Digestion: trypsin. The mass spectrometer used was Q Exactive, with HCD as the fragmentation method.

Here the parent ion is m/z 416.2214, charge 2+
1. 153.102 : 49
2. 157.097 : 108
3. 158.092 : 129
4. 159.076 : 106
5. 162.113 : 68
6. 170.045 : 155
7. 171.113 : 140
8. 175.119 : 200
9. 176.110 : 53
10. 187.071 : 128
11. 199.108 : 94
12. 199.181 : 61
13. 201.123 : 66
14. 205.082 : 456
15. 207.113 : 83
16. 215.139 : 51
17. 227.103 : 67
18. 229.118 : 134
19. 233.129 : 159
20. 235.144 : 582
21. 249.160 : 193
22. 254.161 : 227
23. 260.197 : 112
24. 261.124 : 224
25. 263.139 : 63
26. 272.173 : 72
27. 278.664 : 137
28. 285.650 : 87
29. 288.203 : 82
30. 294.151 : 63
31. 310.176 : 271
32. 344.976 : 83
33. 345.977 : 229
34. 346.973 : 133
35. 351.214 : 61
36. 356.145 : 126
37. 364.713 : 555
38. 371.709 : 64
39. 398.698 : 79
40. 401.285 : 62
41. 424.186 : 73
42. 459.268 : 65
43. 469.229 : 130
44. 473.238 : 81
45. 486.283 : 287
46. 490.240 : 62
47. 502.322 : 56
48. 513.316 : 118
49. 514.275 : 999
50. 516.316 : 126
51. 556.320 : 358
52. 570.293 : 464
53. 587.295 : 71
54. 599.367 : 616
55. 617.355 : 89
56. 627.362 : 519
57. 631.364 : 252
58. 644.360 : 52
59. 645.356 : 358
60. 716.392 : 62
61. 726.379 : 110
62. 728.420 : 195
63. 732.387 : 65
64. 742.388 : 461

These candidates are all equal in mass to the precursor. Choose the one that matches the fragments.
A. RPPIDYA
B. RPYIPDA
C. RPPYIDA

The answer is C.

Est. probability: 0.90
Ion assignments: 187.071 is y2-18; 205.082 is y2; 254.161 is b2; 351.214 is b3; 486.283 is a4; 514.275 is b4; 599.367 is a5; 627.362 is b5; 742.388 is b6